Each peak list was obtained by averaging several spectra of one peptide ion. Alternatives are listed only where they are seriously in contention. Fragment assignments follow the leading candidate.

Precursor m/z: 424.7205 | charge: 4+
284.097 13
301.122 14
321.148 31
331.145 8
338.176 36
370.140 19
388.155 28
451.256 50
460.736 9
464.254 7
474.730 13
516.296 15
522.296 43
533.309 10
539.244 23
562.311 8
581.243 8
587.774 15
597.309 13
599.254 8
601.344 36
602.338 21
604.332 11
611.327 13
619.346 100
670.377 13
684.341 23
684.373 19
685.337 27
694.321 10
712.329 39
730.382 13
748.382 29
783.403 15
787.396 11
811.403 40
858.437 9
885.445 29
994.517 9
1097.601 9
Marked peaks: 338.176 -> y2 +YR; 451.256 -> y3 +I; 522.296 -> y4 +A; 619.346 -> y5 +P; 748.382 -> y6 +E; 885.445 -> y7 +H; 1097.601 -> y9 +IV; 388.155 -> b3 +SYH; 599.254 -> b5 +PN; 712.329 -> b6 +I; 811.403 -> b7 +V; 474.730 -> b8²⁺ +H; 539.244 -> b9²⁺ +E; 587.774 -> b10²⁺ +P; 321.148 -> y2-NH3; 730.382 -> y6-H2O; 597.309 -> y10-H2O²⁺; 370.140 -> b3-H2O; 581.243 -> b5-H2O; 694.321 -> b6-H2O; 684.341 -> a6; 783.403 -> a7; 301.122 -> internal YH; 464.254 -> internal NIVH
Proposed peptide: SYHPNIVHEPAIYR (secure, 99%)
Monoisotopic mass: 1694.8529 Da
Intensity explained: 73%
Source protein: Cyanate hydratase (CYN, B6TTW1)
Stretches of unproven order: S1-H3, P4-N5, Y13-R14

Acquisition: This sample is of Zea mays origin. The method of fragmentation was CID.